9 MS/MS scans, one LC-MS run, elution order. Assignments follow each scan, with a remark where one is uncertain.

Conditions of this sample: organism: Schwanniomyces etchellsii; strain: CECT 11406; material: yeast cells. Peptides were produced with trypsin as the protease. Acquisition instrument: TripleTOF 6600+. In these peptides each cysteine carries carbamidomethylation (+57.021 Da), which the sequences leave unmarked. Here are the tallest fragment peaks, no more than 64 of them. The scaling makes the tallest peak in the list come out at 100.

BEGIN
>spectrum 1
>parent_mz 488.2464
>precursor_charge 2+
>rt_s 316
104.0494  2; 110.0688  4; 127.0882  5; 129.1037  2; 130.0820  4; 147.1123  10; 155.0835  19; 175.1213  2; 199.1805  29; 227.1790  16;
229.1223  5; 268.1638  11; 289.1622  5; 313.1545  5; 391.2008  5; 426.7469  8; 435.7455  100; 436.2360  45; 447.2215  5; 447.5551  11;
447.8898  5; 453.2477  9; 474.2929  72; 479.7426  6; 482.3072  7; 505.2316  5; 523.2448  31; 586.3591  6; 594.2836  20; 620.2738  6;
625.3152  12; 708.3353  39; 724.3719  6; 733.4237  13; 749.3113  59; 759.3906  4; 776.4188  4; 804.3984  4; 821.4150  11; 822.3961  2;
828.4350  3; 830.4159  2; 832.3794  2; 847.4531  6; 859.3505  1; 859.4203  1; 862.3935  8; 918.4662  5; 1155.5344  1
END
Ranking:
- GPLNASSSSR - secure
Cleavages seen: 6 of 9
Order not fixed by the main ion series: none
Fragment matches: 175.12 y1 | 523.24 y5 | 594.28 y6 | 708.34 y7 | 821.42 y8 | 918.47 y9 | 155.08 b2 | 268.16 b3 | 453.25 b5 | 505.23 y5-18 | 804.40 y8-17 | 127.09 a2 | 479.74 precursor-17^2

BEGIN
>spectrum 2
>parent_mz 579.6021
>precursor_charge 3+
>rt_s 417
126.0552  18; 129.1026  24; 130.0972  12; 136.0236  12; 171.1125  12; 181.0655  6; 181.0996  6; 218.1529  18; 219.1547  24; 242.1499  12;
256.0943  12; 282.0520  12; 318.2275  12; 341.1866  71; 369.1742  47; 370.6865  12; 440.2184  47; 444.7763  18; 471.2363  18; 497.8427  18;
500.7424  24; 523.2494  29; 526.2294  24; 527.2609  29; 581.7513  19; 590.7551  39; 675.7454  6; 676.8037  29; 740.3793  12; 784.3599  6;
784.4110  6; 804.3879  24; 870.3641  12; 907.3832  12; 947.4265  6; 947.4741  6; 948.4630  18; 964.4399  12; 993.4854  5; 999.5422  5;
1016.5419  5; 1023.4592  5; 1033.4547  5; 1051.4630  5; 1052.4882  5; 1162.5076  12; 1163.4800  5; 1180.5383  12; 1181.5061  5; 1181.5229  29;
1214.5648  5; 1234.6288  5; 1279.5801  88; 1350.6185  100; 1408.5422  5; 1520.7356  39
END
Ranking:
- ESGLAVESGDDKESGTR - probable
Cleavages seen: 7 of 16
Order not fixed by the main ion series: G3-L4, G9-R17
Fragment matches: 964.44 y9 | 1051.46 y10 | 526.23 y10^2 | 590.76 y11^2 | 1279.58 y12 | 1350.62 y13 | 1520.74 y15 | 804.39 y16^2 | 1033.45 y10-18 | 1162.51 y11-18 | 1163.48 y11-17 | 581.75 y11-18^2 | 256.09 b3-18 | 369.17 b4-18 | 440.22 b5-18 | 171.11 GL internal | 242.15 GLA internal

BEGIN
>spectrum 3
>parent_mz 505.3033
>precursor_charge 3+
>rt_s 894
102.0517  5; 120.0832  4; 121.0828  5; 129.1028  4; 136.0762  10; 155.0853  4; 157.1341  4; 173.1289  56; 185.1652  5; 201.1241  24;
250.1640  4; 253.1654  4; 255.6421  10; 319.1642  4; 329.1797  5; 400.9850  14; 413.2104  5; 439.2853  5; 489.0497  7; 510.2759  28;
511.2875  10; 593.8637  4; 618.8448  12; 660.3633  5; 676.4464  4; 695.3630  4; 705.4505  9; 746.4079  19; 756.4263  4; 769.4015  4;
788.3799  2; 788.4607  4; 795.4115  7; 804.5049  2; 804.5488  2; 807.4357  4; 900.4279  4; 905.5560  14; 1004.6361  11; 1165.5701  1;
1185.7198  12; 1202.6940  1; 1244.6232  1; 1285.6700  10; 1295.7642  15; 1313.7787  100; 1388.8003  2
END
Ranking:
- TVQLRPPIVPTHR - probable
Cleavages seen: 4 of 12
Order not fixed by the main ion series: T1-V2, L4-I8, P10-R13
Fragment matches: 510.28 y4 | 255.64 y4^2 | 1185.72 y10 | 1313.78 y11 | 201.12 b2 | 329.18 b3 | 905.56 b8 | 1004.64 b9 | 1295.76 y11-18 | 173.13 a2

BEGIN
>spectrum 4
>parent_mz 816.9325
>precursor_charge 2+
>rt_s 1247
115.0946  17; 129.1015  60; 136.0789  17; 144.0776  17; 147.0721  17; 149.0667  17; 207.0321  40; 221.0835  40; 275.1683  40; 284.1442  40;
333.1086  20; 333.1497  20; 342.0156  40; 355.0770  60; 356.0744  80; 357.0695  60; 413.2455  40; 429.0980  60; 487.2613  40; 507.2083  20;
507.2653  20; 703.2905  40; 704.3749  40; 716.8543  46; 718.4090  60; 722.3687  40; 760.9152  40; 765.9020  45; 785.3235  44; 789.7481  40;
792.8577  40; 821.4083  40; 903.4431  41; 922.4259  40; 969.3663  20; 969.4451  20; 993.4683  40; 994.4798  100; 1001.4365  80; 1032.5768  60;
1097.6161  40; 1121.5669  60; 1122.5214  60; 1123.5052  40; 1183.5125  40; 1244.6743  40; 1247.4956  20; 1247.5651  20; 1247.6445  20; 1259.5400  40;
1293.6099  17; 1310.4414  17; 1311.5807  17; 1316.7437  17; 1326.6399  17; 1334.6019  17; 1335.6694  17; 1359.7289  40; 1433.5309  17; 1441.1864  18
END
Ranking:
- ILDAVKAEAANFDQK - probable
Cleavages seen: 5 of 14
Order not fixed by the main ion series: I1-A4, E8-D13, Q14-K15
Fragment matches: 275.17 y2 | 922.43 y8 | 993.47 y9 | 1121.57 y10 | 413.25 b4 | 129.10 y1-18

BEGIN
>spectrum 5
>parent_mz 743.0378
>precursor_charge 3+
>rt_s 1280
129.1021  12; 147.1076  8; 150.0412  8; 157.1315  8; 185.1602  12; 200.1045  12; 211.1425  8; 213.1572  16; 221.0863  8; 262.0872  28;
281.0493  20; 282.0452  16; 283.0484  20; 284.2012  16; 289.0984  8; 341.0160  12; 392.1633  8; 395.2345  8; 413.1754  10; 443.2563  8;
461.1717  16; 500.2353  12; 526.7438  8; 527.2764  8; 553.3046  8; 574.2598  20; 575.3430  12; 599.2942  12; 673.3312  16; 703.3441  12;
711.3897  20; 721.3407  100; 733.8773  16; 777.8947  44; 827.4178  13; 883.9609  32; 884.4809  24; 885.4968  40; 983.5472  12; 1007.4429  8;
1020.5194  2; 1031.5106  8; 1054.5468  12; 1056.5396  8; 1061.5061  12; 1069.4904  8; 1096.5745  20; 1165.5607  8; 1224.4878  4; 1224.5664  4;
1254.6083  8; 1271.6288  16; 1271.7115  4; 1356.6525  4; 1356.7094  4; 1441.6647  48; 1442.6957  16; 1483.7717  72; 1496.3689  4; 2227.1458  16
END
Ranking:
- TCQALVIPGGESTAMSHIAQR - probable
Cleavages seen: 6 of 20
Order not fixed by the main ion series: T1-C2, Q3-A4, P8-M15, S16-R21
Fragment matches: 711.39 y6 | 1441.66 y14 | 721.34 y14^2 | 777.89 y15^2 | 827.42 y16^2 | 883.96 y17^2 | 262.09 b2 | 574.26 b5 | 673.33 b6

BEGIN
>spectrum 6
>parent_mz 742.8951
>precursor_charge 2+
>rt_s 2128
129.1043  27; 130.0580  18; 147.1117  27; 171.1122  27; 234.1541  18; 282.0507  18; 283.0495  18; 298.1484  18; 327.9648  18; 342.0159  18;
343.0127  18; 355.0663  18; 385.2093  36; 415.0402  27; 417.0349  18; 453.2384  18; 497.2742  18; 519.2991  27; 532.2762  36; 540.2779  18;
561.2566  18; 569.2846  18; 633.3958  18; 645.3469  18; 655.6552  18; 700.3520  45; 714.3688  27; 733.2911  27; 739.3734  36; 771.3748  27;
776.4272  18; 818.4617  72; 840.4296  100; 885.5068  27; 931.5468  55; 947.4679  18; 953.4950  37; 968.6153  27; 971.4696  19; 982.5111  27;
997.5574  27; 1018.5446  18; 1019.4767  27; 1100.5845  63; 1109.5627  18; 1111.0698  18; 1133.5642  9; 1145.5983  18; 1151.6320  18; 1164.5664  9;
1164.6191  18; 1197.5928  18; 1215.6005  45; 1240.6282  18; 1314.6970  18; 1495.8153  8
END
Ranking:
- IGVDFLTGLM[Oxidation]QFK - secure
Cleavages seen: 8 of 12
Order not fixed by the main ion series: I1-G2, G8-L9, M10-F12
Fragment matches: 147.11 y1 | 569.28 y4 | 739.37 y6 | 840.43 y7 | 953.50 y8 | 1100.58 y9 | 1215.60 y10 | 1314.70 y11 | 171.11 b2 | 385.21 b4 | 532.28 b5 | 776.43 y7-64 | 1197.59 y10-18

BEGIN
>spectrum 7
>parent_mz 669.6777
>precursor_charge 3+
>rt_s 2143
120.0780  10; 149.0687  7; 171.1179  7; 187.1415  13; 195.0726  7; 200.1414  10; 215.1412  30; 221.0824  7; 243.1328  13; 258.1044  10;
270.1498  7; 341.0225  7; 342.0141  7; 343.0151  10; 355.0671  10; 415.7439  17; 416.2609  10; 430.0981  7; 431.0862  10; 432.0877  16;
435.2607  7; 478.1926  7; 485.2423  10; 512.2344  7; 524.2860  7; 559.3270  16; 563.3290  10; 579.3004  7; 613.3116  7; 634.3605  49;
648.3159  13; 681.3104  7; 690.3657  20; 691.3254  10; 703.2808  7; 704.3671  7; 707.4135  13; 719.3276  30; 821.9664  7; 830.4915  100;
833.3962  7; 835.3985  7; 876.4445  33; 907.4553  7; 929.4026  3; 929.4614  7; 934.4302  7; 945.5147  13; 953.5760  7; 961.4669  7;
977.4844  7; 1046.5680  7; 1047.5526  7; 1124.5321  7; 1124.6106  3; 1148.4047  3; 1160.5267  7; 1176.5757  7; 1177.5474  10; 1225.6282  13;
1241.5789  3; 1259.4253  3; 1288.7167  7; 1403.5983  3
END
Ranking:
- NLQEYALETDPVAQFLR - probable
Cleavages seen: 7 of 16
Order not fixed by the main ion series: N1-E4, Y5-A6, L7-E8, P11-V12, Q14-R17
Fragment matches: 563.33 y4 | 634.36 y5 | 830.49 y7 | 415.74 y7^2 | 945.51 y8 | 1046.57 y9 | 485.24 b4 | 719.33 b6 | 961.47 b8 | 1177.55 b10 | 579.30 y10-18^2 | 1160.53 b10-17 | 200.14 a2 | 120.08 immonium F

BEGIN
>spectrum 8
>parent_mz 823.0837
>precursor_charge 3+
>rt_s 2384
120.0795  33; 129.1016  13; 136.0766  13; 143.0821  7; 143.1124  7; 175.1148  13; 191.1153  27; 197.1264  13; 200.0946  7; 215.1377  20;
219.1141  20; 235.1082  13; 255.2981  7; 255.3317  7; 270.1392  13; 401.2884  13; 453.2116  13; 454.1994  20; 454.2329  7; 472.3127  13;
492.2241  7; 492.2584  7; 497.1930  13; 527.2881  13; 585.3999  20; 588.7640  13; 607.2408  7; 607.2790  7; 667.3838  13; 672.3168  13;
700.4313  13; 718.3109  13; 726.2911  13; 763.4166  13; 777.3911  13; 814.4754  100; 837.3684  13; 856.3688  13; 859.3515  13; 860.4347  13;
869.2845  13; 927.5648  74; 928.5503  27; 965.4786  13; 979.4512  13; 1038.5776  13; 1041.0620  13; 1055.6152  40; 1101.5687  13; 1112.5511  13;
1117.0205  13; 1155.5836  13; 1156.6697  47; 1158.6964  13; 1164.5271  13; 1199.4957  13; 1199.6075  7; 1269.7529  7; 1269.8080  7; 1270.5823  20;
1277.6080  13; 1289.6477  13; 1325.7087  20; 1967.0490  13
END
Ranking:
- AFFSDGTEVDELTQLNDLAILR - probable
Cleavages seen: 10 of 21
Order not fixed by the main ion series: A1-F2, F3-S4, D5-E11, L18-A19, I20-R22
Fragment matches: 401.29 y3 | 585.40 y5 | 700.43 y6 | 814.48 y7 | 927.56 y8 | 1055.62 y9 | 1156.67 y10 | 1269.75 y11 | 219.11 b2 | 453.21 b4 | 1038.58 y9-17 | 607.24 b6-18 | 191.12 a2 | 197.13 LT-18 internal | 215.14 LT internal | 235.11 FS internal | 120.08 immonium F

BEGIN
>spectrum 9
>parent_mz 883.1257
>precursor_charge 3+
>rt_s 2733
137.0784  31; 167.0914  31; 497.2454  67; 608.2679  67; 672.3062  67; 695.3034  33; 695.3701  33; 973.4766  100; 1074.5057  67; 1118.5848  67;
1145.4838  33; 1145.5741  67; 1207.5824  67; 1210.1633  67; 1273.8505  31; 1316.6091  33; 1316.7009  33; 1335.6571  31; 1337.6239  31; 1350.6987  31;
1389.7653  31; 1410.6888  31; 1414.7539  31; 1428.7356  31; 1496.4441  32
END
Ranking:
- STFGSQVAVVAATLGLATGAYYVADSK - uncertain
Fragment matches: 1074.51 y10 | 1428.74 y14 | 608.27 b6 | 1118.58 b12